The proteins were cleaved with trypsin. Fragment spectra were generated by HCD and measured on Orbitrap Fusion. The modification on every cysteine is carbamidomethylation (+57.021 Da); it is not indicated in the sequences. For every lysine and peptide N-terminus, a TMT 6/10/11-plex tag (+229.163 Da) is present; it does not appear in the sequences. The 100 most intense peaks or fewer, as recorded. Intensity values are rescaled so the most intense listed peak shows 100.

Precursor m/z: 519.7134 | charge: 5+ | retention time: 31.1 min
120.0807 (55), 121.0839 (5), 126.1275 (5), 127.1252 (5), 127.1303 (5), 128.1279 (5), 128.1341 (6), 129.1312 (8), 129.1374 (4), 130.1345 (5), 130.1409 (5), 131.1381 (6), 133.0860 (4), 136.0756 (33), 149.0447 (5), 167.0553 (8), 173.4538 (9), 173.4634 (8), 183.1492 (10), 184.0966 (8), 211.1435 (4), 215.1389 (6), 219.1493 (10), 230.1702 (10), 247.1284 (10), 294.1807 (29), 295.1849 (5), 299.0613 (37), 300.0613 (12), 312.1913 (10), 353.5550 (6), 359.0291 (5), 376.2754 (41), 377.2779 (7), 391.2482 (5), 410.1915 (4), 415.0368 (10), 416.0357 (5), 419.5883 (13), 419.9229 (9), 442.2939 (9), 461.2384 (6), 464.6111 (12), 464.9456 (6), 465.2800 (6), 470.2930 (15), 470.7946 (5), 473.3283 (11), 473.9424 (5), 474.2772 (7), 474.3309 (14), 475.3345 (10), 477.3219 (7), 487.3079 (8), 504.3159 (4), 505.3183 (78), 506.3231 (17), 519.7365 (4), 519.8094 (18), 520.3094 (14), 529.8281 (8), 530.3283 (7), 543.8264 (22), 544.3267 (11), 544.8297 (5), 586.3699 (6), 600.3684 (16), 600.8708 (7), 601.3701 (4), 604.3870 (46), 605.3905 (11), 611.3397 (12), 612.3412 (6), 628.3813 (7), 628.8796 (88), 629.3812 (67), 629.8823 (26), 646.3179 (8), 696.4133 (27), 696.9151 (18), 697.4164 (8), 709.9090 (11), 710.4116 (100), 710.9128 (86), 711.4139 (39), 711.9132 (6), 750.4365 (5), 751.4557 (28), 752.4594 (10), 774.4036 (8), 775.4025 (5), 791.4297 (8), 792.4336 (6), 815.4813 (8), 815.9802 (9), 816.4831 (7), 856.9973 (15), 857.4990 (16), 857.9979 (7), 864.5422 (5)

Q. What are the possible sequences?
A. KHSQFIGYPITLFVEK
Conf.: 99%
Runners-up: nothing close

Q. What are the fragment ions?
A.
  120.0807 F immonium
  121.0839 F immonium isotope
  126.1275 reporter
  127.1252 reporter
  127.1303 reporter
  128.1279 reporter
  128.1341 reporter
  129.1312 reporter
  129.1374 reporter
  130.1345 reporter
  130.1409 reporter
  131.1381 reporter
  136.0756 Y immonium
  183.1492 internal-PI-CO
  211.1435 internal-PI
  215.1389 internal-IT
  230.1702 whole tag
  294.1807 y3-NH3++
  312.1913 internal-PIT
  376.2754 y1
  377.2779 y1 isotope
  419.5883 b7+++
  419.9229 b7+++ isotope
  470.2930 b4++
  470.7946 b4++ isotope
  473.9424 b8+++
  474.2772 b8+++ isotope
  487.3079 y2-H2O
  505.3183 y2
  506.3231 y2 isotope
  543.8264 b5++
  544.3267 b5++ isotope
  544.8297 b5++ 2nd isotope
  600.3684 b6++
  600.8708 b6++ isotope
  601.3701 b6++ 2nd isotope
  604.3870 y3
  605.3905 y3 isotope
  628.8796 b7++
  629.3812 b7++ isotope
  629.8823 b7++ 2nd isotope
  710.4116 b8++
  710.9128 b8++ isotope
  711.4139 b8++ 2nd isotope
  711.9132 b8++ 3rd isotope
  751.4557 y4
  752.4594 y4 isotope
  815.4813 b10++
  815.9802 b10++ isotope
  816.4831 b10++ 2nd isotope
  856.9973 b11-H2O++
  857.4990 b11-H2O++ isotope
  857.9979 b11-H2O++ 2nd isotope
  864.5422 y5

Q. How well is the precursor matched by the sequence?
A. m/z calculated: 519.7121. Resulting error: +2.5 ppm.